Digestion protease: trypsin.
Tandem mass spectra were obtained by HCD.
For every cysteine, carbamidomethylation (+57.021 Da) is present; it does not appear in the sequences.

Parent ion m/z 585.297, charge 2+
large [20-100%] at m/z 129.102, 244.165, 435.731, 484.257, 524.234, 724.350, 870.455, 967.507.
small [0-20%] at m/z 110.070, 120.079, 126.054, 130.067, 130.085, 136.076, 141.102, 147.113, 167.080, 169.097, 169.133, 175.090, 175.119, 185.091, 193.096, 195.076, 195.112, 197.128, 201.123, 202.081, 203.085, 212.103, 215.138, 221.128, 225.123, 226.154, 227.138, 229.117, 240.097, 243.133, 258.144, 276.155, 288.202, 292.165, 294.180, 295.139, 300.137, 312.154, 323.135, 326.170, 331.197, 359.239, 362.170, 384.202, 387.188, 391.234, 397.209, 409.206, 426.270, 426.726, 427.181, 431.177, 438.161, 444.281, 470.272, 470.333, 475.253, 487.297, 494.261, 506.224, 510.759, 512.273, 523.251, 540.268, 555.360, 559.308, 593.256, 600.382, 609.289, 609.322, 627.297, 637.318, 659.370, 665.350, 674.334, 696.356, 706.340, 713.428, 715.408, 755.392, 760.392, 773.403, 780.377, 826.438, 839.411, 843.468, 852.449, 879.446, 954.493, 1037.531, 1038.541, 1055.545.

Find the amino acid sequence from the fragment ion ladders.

The neutral mass of the precursor (m/z 585.297, 2+) is 1168.579 Da.

Here is the y series, read from the C-terminus and starting from water plus a proton (19.018):
y1 147.113: +128.095 = K
y2 244.165: +97.052 = P
y3 331.197: +87.032 = S
y4 444.281: +113.084 = L/I
y5 559.308: +115.027 = D
y6 674.334: +115.026 = D
y7 773.403: +99.069 = V
y8 870.455: +97.052 = P
y9 967.507: +97.052 = P
y10 1038.541: +71.034 = A
Remaining mass between the last y ion and MH+: 131.05 = M

With a proton (1.007) as the starting point, the b ladder from the N-terminus reads:
b2 203.085: +202.078 = perhaps A + M, or D + S, or T + T (order unknown)
b3 300.137: +97.052 = P

Calculated mass 1168.580 Da; matched peptide MAPPVDDLSPK. Telling L from I takes more than these masses.

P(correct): 99%
Annotation:
147.113 y1
244.165 y2
331.197 y3
444.281 y4
559.308 y5
674.334 y6
773.403 y7
870.455 y8
435.731 y8++
967.507 y9
484.257 y9++
1038.541 y10
203.085 b2
300.137 b3
129.102 y1-H2O
130.085 y1-NH3
226.154 y2-H2O
227.138 y2-NH3
426.270 y4-H2O
755.392 y7-H2O
852.449 y8-H2O
426.726 y8-H2O++
475.253 y9-H2O++
175.090 a2
141.102 internal AP-CO
167.080 internal SP-H2O
169.097 internal AP
169.133 internal PV-CO
185.091 internal SP
195.112 internal PP
197.128 internal PV
201.123 internal LS
229.117 internal DL
294.180 internal PPV
312.154 internal PVD
409.206 internal PPVD
427.181 internal PVDD
431.177 internal DDLS
524.234 internal PPVDD
540.268 internal PVDDL
627.297 internal PVDDLS
637.318 internal PPVDDL